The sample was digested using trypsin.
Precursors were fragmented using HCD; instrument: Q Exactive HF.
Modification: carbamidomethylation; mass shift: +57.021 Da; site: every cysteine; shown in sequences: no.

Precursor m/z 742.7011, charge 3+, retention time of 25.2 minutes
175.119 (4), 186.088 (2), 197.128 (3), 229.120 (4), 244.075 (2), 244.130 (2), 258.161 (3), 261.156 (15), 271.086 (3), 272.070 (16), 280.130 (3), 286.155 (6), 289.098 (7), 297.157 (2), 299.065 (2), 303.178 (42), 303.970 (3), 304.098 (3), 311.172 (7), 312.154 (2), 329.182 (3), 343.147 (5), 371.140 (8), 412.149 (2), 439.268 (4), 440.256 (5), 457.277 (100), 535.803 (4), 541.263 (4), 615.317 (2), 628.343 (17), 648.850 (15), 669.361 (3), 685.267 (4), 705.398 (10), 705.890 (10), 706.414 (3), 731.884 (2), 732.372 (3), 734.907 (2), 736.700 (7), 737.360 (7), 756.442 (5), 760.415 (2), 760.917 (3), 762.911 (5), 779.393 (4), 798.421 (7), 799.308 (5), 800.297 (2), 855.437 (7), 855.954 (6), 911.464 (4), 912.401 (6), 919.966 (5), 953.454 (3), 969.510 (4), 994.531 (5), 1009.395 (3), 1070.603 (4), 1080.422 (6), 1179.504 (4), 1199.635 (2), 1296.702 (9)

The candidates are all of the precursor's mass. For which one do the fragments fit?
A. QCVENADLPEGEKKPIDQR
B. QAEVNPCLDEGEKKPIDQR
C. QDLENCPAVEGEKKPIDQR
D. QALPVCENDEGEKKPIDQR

Best fit: A

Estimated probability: 0.99
Peak identities: 303.178: y2, 628.343: y5, 272.070: b2-17, 648.850: y11(2+), 705.398: y12(2+), 1296.702: y11, 371.140: b3-17, 855.437: y15(2+), 736.700: prec-18(3+), 798.421: y14(2+), 289.098: b2, 912.401: b8-18, 286.155: y2-17, 799.308: b7-18, 919.966: y16(2+), 756.442: y6, 762.911: y13(2+), 175.119: y1, 1070.603: y9, 229.120: int. VE, 541.263: int. PEGEK, 685.267: b6-17, 911.464: y16-17(2+), 969.510: y17(2+), 535.803: y9(2+), 271.086: b2-18, 953.454: b17-18(2+), 669.361: int. PEGEKK, 800.297: b7-17, 186.088: int. NA, 1199.635: y10